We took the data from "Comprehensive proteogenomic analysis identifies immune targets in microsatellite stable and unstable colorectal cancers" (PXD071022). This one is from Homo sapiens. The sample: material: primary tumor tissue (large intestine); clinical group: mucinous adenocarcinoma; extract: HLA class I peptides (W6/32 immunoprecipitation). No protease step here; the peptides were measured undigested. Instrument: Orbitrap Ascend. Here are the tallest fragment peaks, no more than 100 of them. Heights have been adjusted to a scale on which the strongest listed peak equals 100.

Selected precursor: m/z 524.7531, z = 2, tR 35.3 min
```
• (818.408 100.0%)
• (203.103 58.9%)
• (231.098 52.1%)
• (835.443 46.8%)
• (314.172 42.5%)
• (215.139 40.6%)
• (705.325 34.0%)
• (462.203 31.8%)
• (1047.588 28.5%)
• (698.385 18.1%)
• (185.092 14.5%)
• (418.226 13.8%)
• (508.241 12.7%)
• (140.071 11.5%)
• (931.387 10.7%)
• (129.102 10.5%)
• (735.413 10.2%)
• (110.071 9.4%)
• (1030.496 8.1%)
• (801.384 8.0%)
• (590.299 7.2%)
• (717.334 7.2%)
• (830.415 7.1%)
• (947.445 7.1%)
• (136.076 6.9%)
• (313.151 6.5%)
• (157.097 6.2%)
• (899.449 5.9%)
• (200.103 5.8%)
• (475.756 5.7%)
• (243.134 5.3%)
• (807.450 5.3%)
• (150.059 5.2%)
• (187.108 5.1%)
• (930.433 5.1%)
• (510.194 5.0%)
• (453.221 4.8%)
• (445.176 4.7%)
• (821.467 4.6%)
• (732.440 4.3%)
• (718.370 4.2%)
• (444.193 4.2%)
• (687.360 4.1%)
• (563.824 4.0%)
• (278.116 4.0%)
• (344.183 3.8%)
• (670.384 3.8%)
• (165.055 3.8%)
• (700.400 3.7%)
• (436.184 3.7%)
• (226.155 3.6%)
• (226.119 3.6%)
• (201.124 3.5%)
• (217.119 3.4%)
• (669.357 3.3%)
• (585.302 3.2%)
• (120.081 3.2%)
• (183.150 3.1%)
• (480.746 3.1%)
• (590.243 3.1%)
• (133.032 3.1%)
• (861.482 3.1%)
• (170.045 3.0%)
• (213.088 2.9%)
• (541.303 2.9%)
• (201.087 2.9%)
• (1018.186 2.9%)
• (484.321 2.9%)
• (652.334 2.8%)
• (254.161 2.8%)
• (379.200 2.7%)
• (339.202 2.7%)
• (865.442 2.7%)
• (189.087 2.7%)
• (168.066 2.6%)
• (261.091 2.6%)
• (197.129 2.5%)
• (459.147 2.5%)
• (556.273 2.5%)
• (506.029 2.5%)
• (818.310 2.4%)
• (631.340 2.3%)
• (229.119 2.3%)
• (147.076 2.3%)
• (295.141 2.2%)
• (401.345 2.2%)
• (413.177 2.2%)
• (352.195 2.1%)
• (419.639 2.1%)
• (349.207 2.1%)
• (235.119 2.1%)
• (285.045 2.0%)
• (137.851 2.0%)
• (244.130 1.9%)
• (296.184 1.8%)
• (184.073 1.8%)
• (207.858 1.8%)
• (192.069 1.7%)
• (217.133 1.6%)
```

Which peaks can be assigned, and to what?
- 150.059: y1
- 278.116: y2
- 462.203: y4
- 590.299: y5
- 705.325: y6
- 818.408: y7
- 947.445: y8
- 231.098: b2
- 344.183: b3
- 899.449: b8
- 261.091: y2-17
- 444.193: y4-18
- 445.176: y4-17
- 801.384: y7-17
- 930.433: y8-17
- 213.088: b2-18
- 203.103: a2
- 295.141: PSQ-18 internal
- 313.151: PSQ internal

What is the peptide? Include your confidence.
  TEIDKPSQM [99%]

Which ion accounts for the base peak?
The identity of the m/z 818.408 peak is y7: the last 7 residues (IDKPSQM), charge 1+.

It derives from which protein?
Fibronectin (FN1, P02751), residues 1631 to 1639.

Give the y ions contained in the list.
y1, y2, y4, y5, y6, y7 and y8.